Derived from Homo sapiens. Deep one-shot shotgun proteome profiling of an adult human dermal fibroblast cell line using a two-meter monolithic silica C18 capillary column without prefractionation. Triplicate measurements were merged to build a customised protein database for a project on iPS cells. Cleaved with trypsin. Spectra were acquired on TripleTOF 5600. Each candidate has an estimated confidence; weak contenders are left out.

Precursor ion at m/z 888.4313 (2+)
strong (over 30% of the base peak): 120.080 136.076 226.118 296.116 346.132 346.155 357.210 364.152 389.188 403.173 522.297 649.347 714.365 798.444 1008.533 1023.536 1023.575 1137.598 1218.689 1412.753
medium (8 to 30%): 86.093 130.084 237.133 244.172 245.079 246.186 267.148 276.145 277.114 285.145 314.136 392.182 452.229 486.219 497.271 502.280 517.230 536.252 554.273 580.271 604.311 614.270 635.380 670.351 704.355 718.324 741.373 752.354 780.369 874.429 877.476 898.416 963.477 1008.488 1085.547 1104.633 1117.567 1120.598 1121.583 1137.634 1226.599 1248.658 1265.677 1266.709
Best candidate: DTFFQNPQYIFEVK (prob. 0.99)
Modified residues: none
Molecular formula: C85H118N18O24
Backbone bonds with an ion: 8 of 13
Species: Homo sapiens
Observed mass: 1774.848 Da
Stretches of unproven order: D1-F3, P7-Q8, F11-E12, V13-K14
Ions assigned: 246.186 (y2+) | 522.297 (y4+) | 635.380 (y5+) | 798.444 (y6+) | 1023.536 (y8+) | 1137.598 (y9+) | 1265.677 (y10+) | 1412.753 (y11+) | 364.152 (b3+) | 130.084 (y1-NH3+) | 357.210 (y3-H2O+) | 120.080 (imm(F)) | 136.076 (imm(Y))